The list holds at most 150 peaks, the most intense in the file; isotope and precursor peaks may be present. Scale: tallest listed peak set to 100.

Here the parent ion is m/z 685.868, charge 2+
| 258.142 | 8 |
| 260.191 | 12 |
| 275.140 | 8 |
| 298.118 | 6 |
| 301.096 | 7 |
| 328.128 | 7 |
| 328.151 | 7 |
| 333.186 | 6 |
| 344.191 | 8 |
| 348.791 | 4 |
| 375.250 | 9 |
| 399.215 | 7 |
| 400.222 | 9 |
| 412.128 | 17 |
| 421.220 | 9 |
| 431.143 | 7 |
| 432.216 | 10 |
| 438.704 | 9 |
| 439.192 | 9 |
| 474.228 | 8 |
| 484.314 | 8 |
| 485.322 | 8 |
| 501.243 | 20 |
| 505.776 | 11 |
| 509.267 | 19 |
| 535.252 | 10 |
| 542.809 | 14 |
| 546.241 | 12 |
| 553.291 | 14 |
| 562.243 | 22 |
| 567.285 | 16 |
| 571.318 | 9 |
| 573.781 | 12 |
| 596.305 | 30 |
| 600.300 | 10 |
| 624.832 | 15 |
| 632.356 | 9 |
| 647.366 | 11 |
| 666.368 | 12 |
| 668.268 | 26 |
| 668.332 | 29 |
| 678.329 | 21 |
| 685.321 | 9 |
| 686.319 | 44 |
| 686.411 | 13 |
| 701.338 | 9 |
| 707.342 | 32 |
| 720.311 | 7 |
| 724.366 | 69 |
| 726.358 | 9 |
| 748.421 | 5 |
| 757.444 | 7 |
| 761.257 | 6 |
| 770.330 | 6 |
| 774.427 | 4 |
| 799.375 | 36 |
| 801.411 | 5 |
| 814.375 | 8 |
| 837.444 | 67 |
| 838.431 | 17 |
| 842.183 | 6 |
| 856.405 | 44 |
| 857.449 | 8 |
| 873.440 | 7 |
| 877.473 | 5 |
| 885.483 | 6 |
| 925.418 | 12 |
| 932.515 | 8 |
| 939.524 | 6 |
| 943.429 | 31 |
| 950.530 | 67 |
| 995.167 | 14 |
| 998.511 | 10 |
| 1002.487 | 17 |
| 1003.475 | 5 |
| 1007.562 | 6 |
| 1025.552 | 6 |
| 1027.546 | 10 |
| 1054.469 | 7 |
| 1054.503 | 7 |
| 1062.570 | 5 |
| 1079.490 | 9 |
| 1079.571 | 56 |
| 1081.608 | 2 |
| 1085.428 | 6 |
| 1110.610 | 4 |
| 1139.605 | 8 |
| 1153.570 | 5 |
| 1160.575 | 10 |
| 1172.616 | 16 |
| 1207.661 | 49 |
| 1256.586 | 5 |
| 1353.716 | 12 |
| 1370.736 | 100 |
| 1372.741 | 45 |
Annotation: 509.267 y4, 596.305 y5, 724.366 y6, 837.444 y7, 950.530 y8, 1079.571 y9, 1207.661 y10, 647.366 b5, 344.191 y3-H2O, 707.342 y6-NH3, 932.515 y8-H2O, 275.140 b2-NH3, 1370.736 precursor, 484.314 internal KELL
Proposed sequence: YKELLQSFQSK
Confidence: 99%
Elemental formula: C63H99N15O19
Calculated mass: 1369.7242 Da
Matched intensity: 36%
Organism: Mus musculus
Neutral mass: 1369.721 Da
Termini: one end was not made by the enzyme

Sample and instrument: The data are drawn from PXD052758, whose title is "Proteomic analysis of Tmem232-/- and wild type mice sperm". Sample: Mus musculus. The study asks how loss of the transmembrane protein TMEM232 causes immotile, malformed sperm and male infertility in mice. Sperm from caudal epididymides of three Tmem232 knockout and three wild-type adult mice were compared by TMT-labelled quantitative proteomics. Sample details: material: sperm from caudal epididymis; time: 8 weeks old; multiplexed genotypes: Tmem232 knockout and wild type. The peptides come from proteins digested with trypsin. MS/MS acquired on timsTOF Pro. These are deconvoluted peaks, so an ion of higher charge, the precursor included, can appear at its 1+ m/z.